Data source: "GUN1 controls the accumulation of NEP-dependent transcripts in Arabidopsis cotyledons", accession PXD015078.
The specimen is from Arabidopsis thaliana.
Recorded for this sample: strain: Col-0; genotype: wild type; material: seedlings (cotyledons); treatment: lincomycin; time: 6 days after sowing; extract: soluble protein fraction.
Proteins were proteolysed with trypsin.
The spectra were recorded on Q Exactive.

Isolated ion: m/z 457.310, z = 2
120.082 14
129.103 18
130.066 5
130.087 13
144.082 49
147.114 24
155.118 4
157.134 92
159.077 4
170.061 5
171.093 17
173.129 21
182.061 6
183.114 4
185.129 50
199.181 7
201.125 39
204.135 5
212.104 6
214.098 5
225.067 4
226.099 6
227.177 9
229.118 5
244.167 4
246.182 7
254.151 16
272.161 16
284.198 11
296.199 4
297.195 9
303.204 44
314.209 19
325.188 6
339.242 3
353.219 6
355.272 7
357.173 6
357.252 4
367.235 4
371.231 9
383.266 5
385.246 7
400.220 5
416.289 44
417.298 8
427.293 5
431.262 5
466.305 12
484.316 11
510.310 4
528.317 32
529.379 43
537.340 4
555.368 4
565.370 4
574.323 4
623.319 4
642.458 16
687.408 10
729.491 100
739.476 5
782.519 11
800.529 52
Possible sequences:
* LASIILGVK (secure)
PTMs: none; Matched intensity: 71%; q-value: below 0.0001; Observed mass: 912.605 Da; Order taken from the database: none
Ion assignments: y1 (147.114), y2 (246.182), y3 (303.204), y4 (416.289), y5 (529.379), y6 (642.458), y7 (729.491), y8 (800.529), b2 (185.129), b3 (272.161), b4 (385.246), y1-H2O (129.103), y1-NH3 (130.087), y8-H2O (782.519), b3-H2O (254.151), b4-H2O (367.235), a2 (157.134), a3 (244.167), a4 (357.252), int AS (159.077), int SI-CO (173.129), int SI-H2O (183.114), int II-CO (199.181), int SI (201.125), int II (227.177), int ILG (284.198), int SII-H2O (296.199), int SII (314.209), int ILGV (383.266), int SIIL (427.293)